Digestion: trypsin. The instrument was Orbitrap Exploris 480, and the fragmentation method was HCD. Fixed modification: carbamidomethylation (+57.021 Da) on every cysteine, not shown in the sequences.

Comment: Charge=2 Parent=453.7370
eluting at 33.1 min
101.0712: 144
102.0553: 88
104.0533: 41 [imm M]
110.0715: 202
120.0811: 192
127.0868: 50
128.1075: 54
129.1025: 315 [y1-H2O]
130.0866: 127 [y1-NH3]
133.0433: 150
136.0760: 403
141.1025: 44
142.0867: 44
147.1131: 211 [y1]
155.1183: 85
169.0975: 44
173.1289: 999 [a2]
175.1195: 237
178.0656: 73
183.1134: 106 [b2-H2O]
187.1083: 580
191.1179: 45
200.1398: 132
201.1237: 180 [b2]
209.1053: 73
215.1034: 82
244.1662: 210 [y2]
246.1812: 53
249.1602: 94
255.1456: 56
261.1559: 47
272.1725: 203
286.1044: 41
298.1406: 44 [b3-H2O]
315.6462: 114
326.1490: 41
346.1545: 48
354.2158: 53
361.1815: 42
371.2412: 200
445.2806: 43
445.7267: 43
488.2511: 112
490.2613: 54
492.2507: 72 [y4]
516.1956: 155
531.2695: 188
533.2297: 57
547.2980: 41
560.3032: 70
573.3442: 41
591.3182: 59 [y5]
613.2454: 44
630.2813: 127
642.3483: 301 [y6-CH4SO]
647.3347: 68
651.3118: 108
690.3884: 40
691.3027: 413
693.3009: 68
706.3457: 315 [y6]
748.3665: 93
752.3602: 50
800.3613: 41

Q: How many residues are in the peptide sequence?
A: The peptide is 8 residues long.

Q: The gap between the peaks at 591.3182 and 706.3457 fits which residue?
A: Gap 115.0275: aspartate (D), residue mass 115.0269.

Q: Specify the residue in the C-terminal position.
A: Lysine, written K.

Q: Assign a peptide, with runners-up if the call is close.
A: TVDVTM[Oxidation]PK 90%

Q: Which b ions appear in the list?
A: b2.

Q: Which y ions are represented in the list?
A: y1, y2, y4, y5 and y6.

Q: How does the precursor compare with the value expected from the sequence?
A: The mass error is +7.3 ppm, as the calculated m/z is 453.7337.

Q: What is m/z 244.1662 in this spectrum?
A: m/z 244.1662 corresponds to y2, i.e. the last 2 residues (PK), charge 1+.